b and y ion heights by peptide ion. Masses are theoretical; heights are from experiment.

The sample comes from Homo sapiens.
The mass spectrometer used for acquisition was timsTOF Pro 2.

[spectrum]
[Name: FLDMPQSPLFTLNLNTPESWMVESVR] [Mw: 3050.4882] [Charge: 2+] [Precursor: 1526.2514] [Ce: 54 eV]
376.187|15 <b3>
490.262|83 <y4>
507.227|100 <b4>
589.330|56 <y5>
604.280|17 <b5>
720.371|45 <y6>
732.339|77 <b6>
819.371|13 <b7>
993.482|28 <y8>
1219.578|64 <y10>
1390.708|15 <b12>
1434.668|15 <y12>
1547.752|15 <y13>
1661.795|36 <y14>

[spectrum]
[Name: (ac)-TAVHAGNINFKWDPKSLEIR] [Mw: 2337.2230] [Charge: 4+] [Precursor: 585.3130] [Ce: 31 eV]
288.203|29 <y2>
373.232|97 <y6++>
417.246|30 <y3>
421.758|41 <y7++>
451.230|56 <b4>
522.267|47 <b5>
530.330|61 <y4>
572.311|11 <y9++>
617.362|100 <y5>
693.331|82 <b7>
745.457|63 <y6>
806.416|43 <b8>
842.509|53 <y7>
920.458|33 <b9>
944.507|52 <y16++>
957.536|29 <y8>
1271.711|30 <y10>

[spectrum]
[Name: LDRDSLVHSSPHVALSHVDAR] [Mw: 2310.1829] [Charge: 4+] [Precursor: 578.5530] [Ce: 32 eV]
460.251|65 <y4>
468.749|68 <b8++>
500.246|14 <b4>
555.781|55 <b10++>
597.310|13 <y5>
672.836|42 <b12++>
684.342|40 <y6>
700.362|13 <b6>
756.887|100 <y14++>
797.426|45 <y7>
799.431|13 <b7>
868.464|55 <y8>
967.532|78 <y9>

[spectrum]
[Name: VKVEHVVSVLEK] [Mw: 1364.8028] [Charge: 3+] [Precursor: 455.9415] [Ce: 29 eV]
276.155|68 <y2>
389.239|92 <y3>
396.242|56 <b7++>
455.771|59 <y8++>
456.282|64 <b4>
488.308|100 <y4>
575.340|45 <y5>
593.341|17 <b5>
610.356|36 <b11++>
674.408|17 <y6>
692.409|17 <b6>
791.477|36 <b7>
878.509|50 <b8>